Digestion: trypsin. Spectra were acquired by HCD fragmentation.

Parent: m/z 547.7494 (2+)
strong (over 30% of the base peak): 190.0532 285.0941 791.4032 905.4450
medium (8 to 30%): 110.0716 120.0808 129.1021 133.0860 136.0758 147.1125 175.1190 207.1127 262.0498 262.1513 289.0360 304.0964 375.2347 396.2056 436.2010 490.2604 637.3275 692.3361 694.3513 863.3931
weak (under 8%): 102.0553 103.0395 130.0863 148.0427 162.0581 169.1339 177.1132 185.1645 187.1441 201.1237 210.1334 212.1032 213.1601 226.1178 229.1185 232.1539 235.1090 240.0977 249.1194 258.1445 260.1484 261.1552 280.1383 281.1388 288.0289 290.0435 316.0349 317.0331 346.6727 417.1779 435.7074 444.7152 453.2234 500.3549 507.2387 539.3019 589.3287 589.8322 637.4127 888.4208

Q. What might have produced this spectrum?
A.
1. [Acetyl]-M[Oxidation]NPGFDLSR, 0.99

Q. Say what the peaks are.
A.
m/z 175.12: y1
m/z 262.15: y2
m/z 375.23: y3
m/z 490.26: y4
m/z 637.33: y5
m/z 694.35: y6
m/z 791.40: y7
m/z 396.21: y7(2+)
m/z 905.45: y8
m/z 453.22: y8(2+)
m/z 190.05: b1
m/z 304.10: b2
m/z 888.42: y8-NH3
m/z 444.72: y8-NH3(2+)
m/z 240.10: b2-CH4SO
m/z 162.06: a1
m/z 201.12: internal LS
m/z 212.10: internal NP
m/z 229.12: internal DL
m/z 417.18: internal PGFD
m/z 120.08: imm(F)

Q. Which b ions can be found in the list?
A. b1 and b2.

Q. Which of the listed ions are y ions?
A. y1, y2, y3, y4, y5, y6, y7 and y8.

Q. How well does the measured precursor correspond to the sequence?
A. Theoretical m/z = 547.7504, thus error = -1.8 ppm.

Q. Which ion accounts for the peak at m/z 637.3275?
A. The signal at m/z 637.3275 is annotated y5: the last 5 residues (FDLSR), charge 1+.